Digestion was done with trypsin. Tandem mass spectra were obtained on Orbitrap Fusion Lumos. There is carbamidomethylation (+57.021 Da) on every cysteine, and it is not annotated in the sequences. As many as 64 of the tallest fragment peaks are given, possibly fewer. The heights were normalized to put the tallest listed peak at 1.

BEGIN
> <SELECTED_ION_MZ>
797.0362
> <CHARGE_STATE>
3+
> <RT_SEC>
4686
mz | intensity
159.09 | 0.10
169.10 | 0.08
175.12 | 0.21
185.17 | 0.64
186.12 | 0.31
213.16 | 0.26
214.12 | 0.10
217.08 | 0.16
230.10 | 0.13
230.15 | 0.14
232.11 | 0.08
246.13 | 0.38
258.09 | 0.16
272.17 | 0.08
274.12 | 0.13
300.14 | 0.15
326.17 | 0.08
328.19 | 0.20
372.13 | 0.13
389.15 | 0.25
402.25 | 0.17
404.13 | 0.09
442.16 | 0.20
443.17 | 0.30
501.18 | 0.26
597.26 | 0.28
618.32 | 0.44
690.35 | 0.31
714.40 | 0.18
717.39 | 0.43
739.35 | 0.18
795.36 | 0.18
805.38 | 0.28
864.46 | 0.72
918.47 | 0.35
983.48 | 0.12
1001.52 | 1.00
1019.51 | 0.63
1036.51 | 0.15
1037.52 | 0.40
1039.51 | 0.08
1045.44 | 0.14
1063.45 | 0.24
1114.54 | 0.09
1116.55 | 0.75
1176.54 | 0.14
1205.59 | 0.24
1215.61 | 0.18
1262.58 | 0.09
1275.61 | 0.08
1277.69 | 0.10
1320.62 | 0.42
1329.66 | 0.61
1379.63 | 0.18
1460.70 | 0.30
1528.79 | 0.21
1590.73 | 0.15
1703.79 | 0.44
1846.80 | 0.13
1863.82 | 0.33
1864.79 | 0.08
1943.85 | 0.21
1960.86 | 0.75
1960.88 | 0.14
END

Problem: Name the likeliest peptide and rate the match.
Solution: IVDTPCNEMNVDHFVSEVQR (confidence 99%)

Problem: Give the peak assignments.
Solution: 1001.52 = y8+, 1116.55 = y9+, 1960.86 = y16+, 864.46 = y7+, 185.17 = a2+, 1329.66 = y11+, 618.32 = y5+, 1703.79 = y14+, 717.39 = y6+, 1863.82 = y15+, 186.12 = NV-CO internal, 1460.70 = y12+, 501.18 = PCNE internal, 213.16 = b2+, 175.12 = y1+, 1943.85 = y16-NH3+, 328.19 = b3+, 1215.61 = y10+, 402.25 = y3+, 258.09 = PC internal, 217.08 = DT internal, 1846.80 = y15-NH3+, 372.13 = PCN internal, 230.10 = PC-CO internal, 214.12 = NV internal, 404.13 = CNE internal